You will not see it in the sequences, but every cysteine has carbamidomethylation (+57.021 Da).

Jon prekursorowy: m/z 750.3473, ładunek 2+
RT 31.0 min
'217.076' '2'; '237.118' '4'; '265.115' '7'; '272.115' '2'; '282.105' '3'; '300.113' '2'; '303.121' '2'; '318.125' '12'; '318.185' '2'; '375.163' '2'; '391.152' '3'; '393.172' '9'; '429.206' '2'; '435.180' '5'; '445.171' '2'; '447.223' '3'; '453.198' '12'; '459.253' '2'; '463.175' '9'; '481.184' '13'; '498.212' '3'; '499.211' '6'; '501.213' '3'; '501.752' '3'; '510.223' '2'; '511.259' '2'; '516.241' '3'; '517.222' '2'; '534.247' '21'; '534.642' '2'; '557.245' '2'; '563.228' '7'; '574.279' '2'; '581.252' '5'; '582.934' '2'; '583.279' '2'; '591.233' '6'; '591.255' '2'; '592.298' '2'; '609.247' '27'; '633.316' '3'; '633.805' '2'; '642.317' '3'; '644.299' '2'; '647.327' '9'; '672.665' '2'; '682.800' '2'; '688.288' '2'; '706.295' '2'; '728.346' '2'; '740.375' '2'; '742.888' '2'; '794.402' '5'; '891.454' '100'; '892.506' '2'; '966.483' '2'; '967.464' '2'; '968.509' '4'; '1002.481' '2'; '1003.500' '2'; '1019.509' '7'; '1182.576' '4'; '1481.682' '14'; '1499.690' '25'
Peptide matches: {"TDTYQPFISENGK": 0.99}
Modifications: none
Elemental formula: C66H98N16O24
Explained intensity: 76%
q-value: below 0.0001
Measured neutral mass: 1498.680 Da
Annotation: 265.115 -> int TY | 300.113 -> b3-H2O | 318.125 -> b3 | 375.163 -> int TYQ-H2O | 393.172 -> int TYQ | 429.206 -> y4-H2O | 447.223 -> y4 | 453.198 -> a4 | 463.175 -> b4-H2O | 481.184 -> b4 | 501.752 -> y9-NH3^2+ | 516.241 -> y5-H2O | 517.222 -> y5-NH3 | 534.247 -> y5 | 574.279 -> int PFISE | 581.252 -> a5 | 583.279 -> y10-NH3^2+ | 591.233 -> b5-H2O | 609.247 -> b5 | 633.316 -> y11-H2O^2+ | 633.805 -> y11-NH3^2+ | 642.317 -> y11^2+ | 647.327 -> y6 | 688.288 -> b6-H2O | 706.295 -> b6 | 794.402 -> y7 | 891.454 -> y8 | 1002.481 -> y9-NH3 | 1019.509 -> y9 | 1182.576 -> y10 | 1499.690 -> precursor

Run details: The peptides come from proteins digested with trypsin.